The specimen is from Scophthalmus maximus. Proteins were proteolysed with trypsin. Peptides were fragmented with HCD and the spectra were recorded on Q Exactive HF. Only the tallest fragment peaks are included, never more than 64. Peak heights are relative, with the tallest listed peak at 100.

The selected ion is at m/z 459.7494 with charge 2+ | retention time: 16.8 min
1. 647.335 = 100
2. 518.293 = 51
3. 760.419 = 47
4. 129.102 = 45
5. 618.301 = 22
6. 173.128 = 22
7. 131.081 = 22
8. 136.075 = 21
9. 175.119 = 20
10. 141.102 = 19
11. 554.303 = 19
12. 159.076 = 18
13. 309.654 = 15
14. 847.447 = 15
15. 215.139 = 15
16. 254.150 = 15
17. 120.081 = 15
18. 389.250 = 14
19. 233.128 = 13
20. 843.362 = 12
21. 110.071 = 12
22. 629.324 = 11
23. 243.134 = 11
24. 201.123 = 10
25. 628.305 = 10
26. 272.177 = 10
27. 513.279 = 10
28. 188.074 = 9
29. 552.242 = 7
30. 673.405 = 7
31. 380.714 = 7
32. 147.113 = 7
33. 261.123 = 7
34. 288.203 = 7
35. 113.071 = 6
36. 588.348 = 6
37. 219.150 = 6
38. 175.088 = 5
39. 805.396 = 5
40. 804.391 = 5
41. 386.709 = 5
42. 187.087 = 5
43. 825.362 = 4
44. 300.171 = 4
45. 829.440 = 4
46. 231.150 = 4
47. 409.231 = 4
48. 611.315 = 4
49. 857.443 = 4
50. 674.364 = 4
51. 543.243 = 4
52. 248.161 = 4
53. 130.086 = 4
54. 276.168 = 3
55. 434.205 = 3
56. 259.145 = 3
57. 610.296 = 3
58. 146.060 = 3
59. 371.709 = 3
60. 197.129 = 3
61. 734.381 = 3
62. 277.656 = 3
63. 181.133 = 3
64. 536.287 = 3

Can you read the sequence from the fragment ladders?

Charge 2+ and m/z 459.7494 put the neutral mass of the precursor at 917.484 Da.

y series (read from the C-terminus; start 19.018, water plus a proton):
y1 175.119: +156.101 = R
y2 288.203: +113.084 = L/I
y3 389.250: +101.047 = T
y4 518.293: +129.043 = E
y5 647.335: +129.042 = E
y6 760.419: +113.084 = L/I
y7 847.447: +87.028 = S
Subtract the last y ion from the whole peptide (MH+): 71.04 = A

Matched to ASLEETLR, 917.482 Da calc. The mass differences alone cannot distinguish L from I.

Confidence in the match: almost certain
Peaks accounted for:
  131.081 a2+
  159.076 b2+
  173.128 SL-CO internal
  175.119 y1+
  197.129 TL-H2O internal
  201.123 SL internal
  215.139 TL internal
  243.134 LE internal
  254.150 b3-H2O+
  288.203 y2+
  371.709 y6-H2O++
  380.714 y6++
  389.250 y3+
  518.293 y4+
  629.324 y5-H2O+
  647.335 y5+
  760.419 y6+
  829.440 y7-H2O+
  847.447 y7+